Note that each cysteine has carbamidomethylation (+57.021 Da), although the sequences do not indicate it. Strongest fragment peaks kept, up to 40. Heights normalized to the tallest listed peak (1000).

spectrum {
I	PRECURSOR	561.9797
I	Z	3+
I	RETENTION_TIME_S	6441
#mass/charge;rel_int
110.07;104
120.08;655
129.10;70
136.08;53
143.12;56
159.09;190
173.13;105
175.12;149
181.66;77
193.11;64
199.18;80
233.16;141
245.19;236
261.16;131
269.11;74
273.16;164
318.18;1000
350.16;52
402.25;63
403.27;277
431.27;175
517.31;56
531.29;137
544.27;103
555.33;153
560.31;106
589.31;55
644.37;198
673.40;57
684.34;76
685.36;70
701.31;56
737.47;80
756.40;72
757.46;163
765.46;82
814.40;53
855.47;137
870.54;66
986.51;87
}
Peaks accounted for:
y1	175.12
y3	402.25
y4	531.29
y5	644.37
y6	757.46
y7	870.54
b8	701.31
b9	814.40
Plausible peptides:
  AEGLTGGDILLLENIR (0.90)
Monoisotopic mass: 1682.9203 Da; Explained intensity: 15%; Bond coverage: 7 of 15; Species: Mycobacterium tuberculosis; Measured neutral mass: 1682.917 Da

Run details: Sample source (organism): Mycobacterium tuberculosis H37Rv. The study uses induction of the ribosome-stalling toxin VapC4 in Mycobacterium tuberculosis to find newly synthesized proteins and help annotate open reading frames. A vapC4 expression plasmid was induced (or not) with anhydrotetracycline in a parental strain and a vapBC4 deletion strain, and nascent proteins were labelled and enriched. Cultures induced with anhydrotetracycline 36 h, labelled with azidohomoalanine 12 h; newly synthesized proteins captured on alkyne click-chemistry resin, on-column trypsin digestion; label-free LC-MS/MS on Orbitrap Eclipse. The sample was digested using trypsin. Mass spectrometer used: Orbitrap Eclipse.